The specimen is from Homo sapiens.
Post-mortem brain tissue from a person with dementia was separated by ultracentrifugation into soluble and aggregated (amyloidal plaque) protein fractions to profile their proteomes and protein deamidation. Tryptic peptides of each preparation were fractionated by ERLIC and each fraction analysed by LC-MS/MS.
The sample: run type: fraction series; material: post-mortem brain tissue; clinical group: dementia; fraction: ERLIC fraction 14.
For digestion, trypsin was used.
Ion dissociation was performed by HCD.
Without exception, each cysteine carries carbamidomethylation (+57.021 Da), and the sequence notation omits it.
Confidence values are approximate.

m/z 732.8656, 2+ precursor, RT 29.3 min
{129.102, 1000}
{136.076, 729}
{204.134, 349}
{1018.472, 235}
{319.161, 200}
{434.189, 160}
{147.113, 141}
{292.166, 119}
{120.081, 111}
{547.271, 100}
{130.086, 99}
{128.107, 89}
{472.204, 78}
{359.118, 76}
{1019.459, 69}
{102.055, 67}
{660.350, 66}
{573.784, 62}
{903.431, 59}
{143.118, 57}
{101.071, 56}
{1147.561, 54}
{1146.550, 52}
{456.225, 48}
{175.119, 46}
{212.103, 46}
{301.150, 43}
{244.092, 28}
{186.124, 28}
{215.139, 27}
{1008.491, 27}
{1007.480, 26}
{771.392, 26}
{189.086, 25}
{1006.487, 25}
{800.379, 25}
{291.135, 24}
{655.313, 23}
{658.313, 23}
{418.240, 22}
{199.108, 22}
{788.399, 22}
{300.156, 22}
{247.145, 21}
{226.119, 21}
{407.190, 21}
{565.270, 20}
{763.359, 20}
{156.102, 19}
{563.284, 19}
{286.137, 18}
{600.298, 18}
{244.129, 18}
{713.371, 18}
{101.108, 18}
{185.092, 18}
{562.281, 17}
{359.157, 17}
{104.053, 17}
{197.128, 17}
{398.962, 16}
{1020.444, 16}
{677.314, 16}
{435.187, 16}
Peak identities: 101.071 is imm Q, 101.108 is imm K, 128.107 is a1, 129.102 is y1-H2O, 130.086 is y1-NH3, 136.076 is imm Y, 147.113 is y1, 156.102 is b1, 186.124 is y2-H2O, 204.134 is y2, 244.092 is DQ internal, 244.129 is KD internal, 292.166 is YK internal, 301.150 is b2-H2O, 319.161 is b2, 359.118 is DDQ internal, 359.157 is KDD internal, 407.190 is YKD internal, 434.189 is y4, 472.204 is DDQL internal, 547.271 is y5, 562.281 is b4, 565.270 is b9-NH3^2, 573.784 is b9^2, 655.313 is y11^2, 660.350 is y6, 677.314 is b5, 771.392 is y7-NH3, 903.431 is y8, 1018.472 is y9, 1146.550 is b9, 1147.561 is b9+i
Ranking:
* (ac)-LYKDDQLLDDGK (secure, 99%)
Modified residues: acetylation on the N-terminus
Formula: C64H101N15O24
Monoisotopic mass: 1463.7144 Da
Precursor error: +1.5 ppm
Intensity explained: 81%
Protein: Elongin-B (ELOB, Q15370)
Position in protein: 44-55
Species: Homo sapiens
Measured neutral mass: 1463.717 Da